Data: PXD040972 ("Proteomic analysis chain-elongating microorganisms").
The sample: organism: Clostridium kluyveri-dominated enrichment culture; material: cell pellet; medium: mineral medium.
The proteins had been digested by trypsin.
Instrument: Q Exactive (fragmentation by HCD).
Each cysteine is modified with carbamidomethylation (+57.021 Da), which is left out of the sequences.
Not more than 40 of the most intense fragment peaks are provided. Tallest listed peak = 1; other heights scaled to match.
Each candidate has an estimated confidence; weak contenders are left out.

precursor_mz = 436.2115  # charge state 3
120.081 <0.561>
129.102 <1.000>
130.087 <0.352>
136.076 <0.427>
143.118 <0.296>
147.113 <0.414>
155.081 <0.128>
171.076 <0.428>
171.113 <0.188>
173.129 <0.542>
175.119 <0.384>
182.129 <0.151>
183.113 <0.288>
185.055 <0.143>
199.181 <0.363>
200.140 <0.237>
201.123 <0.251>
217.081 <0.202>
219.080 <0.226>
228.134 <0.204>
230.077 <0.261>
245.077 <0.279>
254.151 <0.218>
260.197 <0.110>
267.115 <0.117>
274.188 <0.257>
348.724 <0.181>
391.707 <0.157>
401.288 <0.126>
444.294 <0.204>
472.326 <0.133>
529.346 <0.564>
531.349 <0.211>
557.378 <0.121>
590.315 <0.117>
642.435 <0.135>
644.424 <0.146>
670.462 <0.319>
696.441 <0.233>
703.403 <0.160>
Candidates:
1) DMDEILDKAEK: good, 90%
PTMs: none
Calculated monoisotopic mass: 1305.6122 Da
Precursor mass error: +0.3 ppm
Bond coverage: 3 of 10
Precursor neutral mass: 1305.613 Da
Order not fixed by the main ion series: D1-I5, D7-E10
Fragment matches: {"y1-H2O": 129.102, "y1": 147.113, "y1-NH3": 130.087, "a2": 219.080, "y6": 703.403, "y5": 590.315}